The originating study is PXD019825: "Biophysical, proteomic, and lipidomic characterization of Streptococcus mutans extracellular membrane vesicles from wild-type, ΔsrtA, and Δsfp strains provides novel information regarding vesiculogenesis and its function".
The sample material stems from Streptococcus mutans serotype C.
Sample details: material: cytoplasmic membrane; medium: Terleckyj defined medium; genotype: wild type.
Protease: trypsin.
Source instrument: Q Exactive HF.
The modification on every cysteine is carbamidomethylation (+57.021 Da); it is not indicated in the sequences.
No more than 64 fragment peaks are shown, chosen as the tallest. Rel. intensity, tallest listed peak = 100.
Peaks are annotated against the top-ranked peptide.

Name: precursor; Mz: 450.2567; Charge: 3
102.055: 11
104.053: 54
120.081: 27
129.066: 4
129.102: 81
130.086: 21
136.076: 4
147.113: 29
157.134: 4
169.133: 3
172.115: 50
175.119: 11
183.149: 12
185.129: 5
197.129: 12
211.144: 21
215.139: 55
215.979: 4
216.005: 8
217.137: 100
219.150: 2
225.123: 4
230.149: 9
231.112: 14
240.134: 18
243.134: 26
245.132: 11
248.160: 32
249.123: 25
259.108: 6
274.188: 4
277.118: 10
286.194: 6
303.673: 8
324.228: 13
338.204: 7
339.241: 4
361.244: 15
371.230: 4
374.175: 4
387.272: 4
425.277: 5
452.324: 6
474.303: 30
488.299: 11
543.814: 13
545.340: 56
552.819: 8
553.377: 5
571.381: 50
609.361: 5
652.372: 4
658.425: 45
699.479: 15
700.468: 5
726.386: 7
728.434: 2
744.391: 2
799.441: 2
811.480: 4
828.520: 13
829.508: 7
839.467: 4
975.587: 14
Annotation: y1 = 147.113, y2 = 248.160, y3 = 361.244, y5 = 571.381, y5^2+ = 286.194, y6 = 699.479, y7 = 828.520, y8 = 975.587, y8^2+ = 488.299, y9^2+ = 552.819, y10^2+ = 609.361, b2 = 245.132, b3 = 374.175, y1-18 = 129.102, y1-17 = 130.086, y2-18 = 230.149, y9-18^2+ = 543.814, a2 = 217.137, int. PI-28 = 183.149, int. IT-18 = 197.129, int. PI = 211.144, int. IT = 215.139, int. EF-28 = 249.123, int. EF-18 = 259.108, int. EF = 277.118, int. PII = 324.228, int. KPI = 339.241, int. PIIT = 425.277, int. KPII = 452.324, immonium E = 102.055, immonium M = 104.053, immonium F = 120.081
Plausible peptides: {"MIEFEKPIITK": 0.99}
Molecular formula: C63H105N13O17S | Protein: DNA-directed RNA polymerase subunit alpha (rpoA, Q8DS36) | Order not shown by the fragments: P7-I8
Another precursor seems to contribute: EIIASLVR, 2+, precursor 450.78. Ions: y1 = 175.119, b2 = 243.134, y2 = 274.188, y3 = 387.272, y4 = 474.303, y5 = 545.340, y6 = 658.425